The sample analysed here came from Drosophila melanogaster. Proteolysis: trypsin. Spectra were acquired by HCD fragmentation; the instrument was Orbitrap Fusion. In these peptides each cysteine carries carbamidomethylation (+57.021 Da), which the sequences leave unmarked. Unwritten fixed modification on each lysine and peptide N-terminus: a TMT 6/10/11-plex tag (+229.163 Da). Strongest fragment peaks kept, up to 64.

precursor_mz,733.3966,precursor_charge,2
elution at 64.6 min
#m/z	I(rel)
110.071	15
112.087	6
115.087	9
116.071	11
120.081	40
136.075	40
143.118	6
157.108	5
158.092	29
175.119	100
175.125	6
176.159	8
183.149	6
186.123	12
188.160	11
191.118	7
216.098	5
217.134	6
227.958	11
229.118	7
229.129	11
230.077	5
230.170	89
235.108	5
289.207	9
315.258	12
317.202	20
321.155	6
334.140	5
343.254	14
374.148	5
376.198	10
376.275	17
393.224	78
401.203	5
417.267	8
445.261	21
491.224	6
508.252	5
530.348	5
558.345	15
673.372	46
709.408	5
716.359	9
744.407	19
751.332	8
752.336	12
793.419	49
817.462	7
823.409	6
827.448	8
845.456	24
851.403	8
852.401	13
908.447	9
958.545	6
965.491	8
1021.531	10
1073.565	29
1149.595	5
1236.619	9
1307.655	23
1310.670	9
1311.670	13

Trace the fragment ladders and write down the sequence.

From precursor m/z 733.3966 and charge 2+, the neutral mass comes to 1464.779 Da.

For the y series, read from the C-terminus and start from water plus a proton (19.018):
y1 175.119: +156.101 = R
y3 393.224: +218.105 = tentatively A + F, order unknown
y4 508.252: +115.028 = D
y(n) 793.419: +285.167 = tentatively V + W, order unknown
y(n) 908.447: +115.028 = D
y(n) 1021.531: +113.084 = L/I
y(n) 1149.595: +128.064 = Q
Remainder from the last y ion to MH+: 316.19 = S with the terminal +229.16

b ladder, starting at 1.007 for a proton, read from the N-terminus:
b1 317.202: +316.195 = S with the terminal +229.16
b2 445.261: +128.059 = Q
b3 558.345: +113.084 = L/I
b4 673.372: +115.027 = D
b5 744.407: +71.035 = A
b6 845.456: +101.049 = T
b7 958.545: +113.089 = L/I
b8 1073.565: +115.020 = D
From the last b ion to the whole peptide (MH+, less water): 374.21 = a gap that this step does not resolve

So far the sequence reads SQLDATLD{218.105}R, with masses in place of the unread parts. L = Leu or Ile.

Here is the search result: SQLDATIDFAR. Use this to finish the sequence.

Gap 218.105 -> FA (218.106)
The whole peptide comes to 1464.778 Da, against 1464.779 measured.

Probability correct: 0.99
Fragment ions:
y1: 175.12
y3: 393.22
y4: 508.25
y7: 793.42
y8: 908.45
y9: 1021.53
y10: 1149.60
b1: 317.20
b2: 445.26
b3: 558.35
b4: 673.37
b5: 744.41
b6: 845.46
b7: 958.55
b8: 1073.57
y1-H2O: 157.11
y1-NH3: 158.09
y2-NH3: 229.13
y3-NH3: 376.20
y4-NH3: 491.22
b6-H2O: 827.45
a1: 289.21
a2: 417.27
a3: 530.35
a6: 817.46
LD internal: 229.12
DFA internal: 334.14
LDAT internal: 401.20
immonium R-NH3: 112.09
immonium F: 120.08
tag ion: 230.17